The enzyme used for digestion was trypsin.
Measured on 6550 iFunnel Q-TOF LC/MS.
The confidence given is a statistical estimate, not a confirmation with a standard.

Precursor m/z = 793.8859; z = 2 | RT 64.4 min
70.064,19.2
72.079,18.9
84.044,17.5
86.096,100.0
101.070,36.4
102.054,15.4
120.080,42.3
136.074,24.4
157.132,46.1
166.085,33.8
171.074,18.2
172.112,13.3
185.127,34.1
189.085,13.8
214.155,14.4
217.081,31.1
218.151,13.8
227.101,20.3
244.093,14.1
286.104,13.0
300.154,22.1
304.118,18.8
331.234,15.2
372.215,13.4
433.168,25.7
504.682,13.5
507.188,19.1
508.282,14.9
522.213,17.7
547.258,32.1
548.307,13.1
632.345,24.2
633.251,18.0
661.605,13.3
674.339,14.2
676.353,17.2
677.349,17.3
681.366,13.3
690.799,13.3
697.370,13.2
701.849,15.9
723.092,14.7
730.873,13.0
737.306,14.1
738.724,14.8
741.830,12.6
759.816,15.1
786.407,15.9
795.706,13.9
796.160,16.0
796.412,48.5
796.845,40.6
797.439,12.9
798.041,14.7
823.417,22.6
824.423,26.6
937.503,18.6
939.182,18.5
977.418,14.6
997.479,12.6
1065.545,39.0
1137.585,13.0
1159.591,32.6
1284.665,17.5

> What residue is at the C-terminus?
Residue: lysine (K).

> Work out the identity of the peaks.
218.151,y2 +AK
331.234,y3 +L
676.353,y6 +EES
823.417,y7 +F
1065.545,y9 +EL
217.081,b2 +SE
304.118,b3 +S
522.213,b5 +FA
286.104,b3-H2O
433.168,b4-H2O
633.251,b6-H2O
189.085,a2
84.044,immonium E-H2O
86.096,immonium L/I
102.054,immonium E
120.080,immonium F

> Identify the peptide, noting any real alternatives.
SESFAELFEESLAK 90%

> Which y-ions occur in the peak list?
y2, y3, y6, y7 and y9.

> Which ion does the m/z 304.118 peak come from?
The identity of the m/z 304.118 peak is b3: the first 3 residues (SES), charge 1+.

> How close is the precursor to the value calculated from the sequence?
The m/z calculates to 793.8829, so the error is +3.8 ppm.

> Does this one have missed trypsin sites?
The peptide contains none.